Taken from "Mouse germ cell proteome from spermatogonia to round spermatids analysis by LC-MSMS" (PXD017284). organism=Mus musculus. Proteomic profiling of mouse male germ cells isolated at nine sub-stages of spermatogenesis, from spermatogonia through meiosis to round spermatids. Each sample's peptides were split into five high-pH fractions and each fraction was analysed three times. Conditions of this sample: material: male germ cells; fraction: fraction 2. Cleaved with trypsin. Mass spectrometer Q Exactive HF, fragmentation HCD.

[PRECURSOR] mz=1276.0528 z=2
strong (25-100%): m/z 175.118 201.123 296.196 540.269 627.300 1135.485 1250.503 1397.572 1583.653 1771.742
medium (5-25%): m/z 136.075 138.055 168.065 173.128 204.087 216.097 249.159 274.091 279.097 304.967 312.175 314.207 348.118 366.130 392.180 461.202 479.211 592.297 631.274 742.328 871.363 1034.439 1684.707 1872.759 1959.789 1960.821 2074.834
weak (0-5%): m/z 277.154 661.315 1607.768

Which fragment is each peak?
- y1 +R, 175.118
- y2 +H, 312.175
- y4 +PM, 540.269
- y5 +S, 627.300
- y6 +D, 742.328
- y7 +E, 871.363
- y8 +Y, 1034.439
- y9 +T, 1135.485
- y10 +D, 1250.503
- y11 +F, 1397.572
- y12 +W, 1583.653
- y13 +T, 1684.707
- y14 +S, 1771.742
- y15 +T, 1872.759
- y16 +S, 1959.789
- y17 +D, 2074.834
- b2 +LS, 201.123
- b3 +I, 314.207
- b5 +YD, 592.297
- b3-H2O, 296.196
- b6-H2O, 661.315
- a2, 173.128
- IY-CO internal, 249.159
- IY internal, 277.154
- YD internal, 279.097
- YDS-H2O internal, 348.118
- YDS internal, 366.130
- IYD internal, 392.180
- SIYD internal, 479.211
- Y immonium, 136.075

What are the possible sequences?
LSIYDSTSTWFDTYEDSPMHR
Estimated confidence: 99%
Runners-up: -

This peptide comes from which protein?
DNA (cytosine-5)-methyltransferase 1 (Dnmt1, P13864), residues 392 to 412.

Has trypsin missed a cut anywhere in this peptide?
No site was missed.

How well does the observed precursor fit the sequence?
Theoretical m/z = 1276.0577, thus error = -3.9 ppm.